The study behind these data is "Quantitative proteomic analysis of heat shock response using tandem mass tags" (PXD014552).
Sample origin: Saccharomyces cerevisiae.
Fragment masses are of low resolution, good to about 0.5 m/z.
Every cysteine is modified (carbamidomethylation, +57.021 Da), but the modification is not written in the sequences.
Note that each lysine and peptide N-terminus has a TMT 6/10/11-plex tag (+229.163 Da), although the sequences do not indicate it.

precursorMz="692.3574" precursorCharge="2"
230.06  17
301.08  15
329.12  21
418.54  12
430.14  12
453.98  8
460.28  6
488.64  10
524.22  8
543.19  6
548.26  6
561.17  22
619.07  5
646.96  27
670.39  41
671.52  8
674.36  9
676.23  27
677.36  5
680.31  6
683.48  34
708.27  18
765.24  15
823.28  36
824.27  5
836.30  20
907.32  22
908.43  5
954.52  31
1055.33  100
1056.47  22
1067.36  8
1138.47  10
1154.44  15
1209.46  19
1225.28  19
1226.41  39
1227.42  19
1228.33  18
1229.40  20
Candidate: VTMFGAACAAR 99%
Modifications: only the fixed ones
Calculated mass: 1382.7002 Da
Precursor error: +0.1 ppm
Intensity explained: 63%
Bonds covered: 10 of 10
Protein match: Aminopeptidase 2, mitochondrial (APE2, P32454)
Protein positions: 743-753
Protein's organism: Saccharomyces cerevisiae
Order not shown by the fragments: none
Peak identities: a1 = 301.08, b1 = 329.12, b2 = 430.14, b3-18 = 543.19, y5 = 548.26, b3 = 561.17, y6 = 619.07, y7 = 676.23, y7 13C = 677.36, a4 = 680.31, parent-18^2 = 683.48, b4 = 708.27, b5 = 765.24, y8 = 823.28, y8 13C = 824.27, b6 = 836.30, b7 = 907.32, b7 13C = 908.43, y9 = 954.52, y10 = 1055.33, y10 13C = 1056.47, b8 = 1067.36, b9 = 1138.47, b10 = 1209.46